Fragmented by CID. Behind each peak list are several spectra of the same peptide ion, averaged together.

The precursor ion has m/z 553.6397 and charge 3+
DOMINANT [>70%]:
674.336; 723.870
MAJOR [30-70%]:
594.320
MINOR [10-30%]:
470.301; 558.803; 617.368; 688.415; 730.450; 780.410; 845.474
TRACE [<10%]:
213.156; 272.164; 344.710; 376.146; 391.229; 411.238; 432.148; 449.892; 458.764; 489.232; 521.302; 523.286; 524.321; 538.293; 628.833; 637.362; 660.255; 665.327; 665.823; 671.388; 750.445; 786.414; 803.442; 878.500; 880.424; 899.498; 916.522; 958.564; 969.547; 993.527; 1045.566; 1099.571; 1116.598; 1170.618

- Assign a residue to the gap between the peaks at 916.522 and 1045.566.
  Peak-to-peak difference 129.044; matches glutamate (E), residue mass 129.043.

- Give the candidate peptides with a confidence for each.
  VLVC(+57.02)AAELDFLRPR - very strong

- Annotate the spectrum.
  213.156 → b2
272.164 → y2
344.710 → y5^2
411.238 → y3-NH3
432.148 → int. C(+57.02)AAE
449.892 → y11^3
458.764 → y7^2
523.286 → y8^2
524.321 → y4-NH3
558.803 → y9^2
594.320 → y10^2
665.327 → y11-H2O^2
665.823 → y11-NH3^2
671.388 → y5-NH3
674.336 → y11^2
688.415 → y5
723.870 → y12^2
780.410 → y13^2
786.414 → y6-NH3
803.442 → y6
899.498 → y7-NH3
916.522 → y7
1045.566 → y8
1099.571 → y9-NH3
1116.598 → y9
1170.618 → y10-NH3